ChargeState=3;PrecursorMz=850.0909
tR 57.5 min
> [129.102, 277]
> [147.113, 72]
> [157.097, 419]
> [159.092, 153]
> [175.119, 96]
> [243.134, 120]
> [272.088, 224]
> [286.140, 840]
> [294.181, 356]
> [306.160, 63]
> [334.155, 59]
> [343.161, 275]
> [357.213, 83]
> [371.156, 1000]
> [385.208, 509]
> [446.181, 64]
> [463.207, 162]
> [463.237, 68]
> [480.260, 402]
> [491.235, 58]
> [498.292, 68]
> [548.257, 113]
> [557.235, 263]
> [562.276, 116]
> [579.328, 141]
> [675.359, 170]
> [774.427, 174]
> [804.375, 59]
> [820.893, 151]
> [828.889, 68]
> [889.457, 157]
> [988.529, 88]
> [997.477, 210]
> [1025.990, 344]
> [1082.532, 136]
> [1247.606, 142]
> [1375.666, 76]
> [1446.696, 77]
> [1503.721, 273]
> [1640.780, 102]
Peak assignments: y1 +R at 175.119; y3 +C(cam)Q at 463.207; y4 +V at 562.276; y5 +L at 675.359; y6 +V at 774.427; y7 +D at 889.457; y8 +V at 988.529; y11 +GSD at 1247.606; y12 +Q at 1375.666; y13 +A at 1446.696; y14 +G at 1503.721; y15 +H at 1640.780; y15++ at 820.893; y19++ at 997.477; y20++ +G at 1025.990; y21++ +L at 1082.532; b1 +(carb)-L at 157.097; b2 +E at 286.140; b3 +V at 385.208; b4 +L at 498.292; y3-NH3 at 446.181; a1 at 129.102; a3 at 357.213; internal PGQAH at 491.235; internal PGQAHG at 548.257
Proposed peptide: (carb)-LEVLGPGQAHGAQGSDVDVLVC(cam)QR - 99%
Modifications: carbamylation on the N-terminus and carbamidomethylation on C22 | Calculated mass: 2547.2500 Da | Intensity explained: 60% | Bonds covered: 17 of 23 | From protein: Protein THEMIS2 (THEMIS2, Q5TEJ8) | Organism: Homo sapiens | Measured neutral mass: 2547.251 Da | Stretches of unproven order: P6-A9, G14-D16, C22-Q23

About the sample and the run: Sample: Homo sapiens. Conditions of this sample: clinical group: histologically normal; time: adult; material: monocytes; extract: basic reversed-phase peptide fractionation; method: basic reversed-phase fractionation, LTQ Orbitrap Elite; fraction: 11. The sample was digested using trypsin. The peptide ions were fragmented by HCD.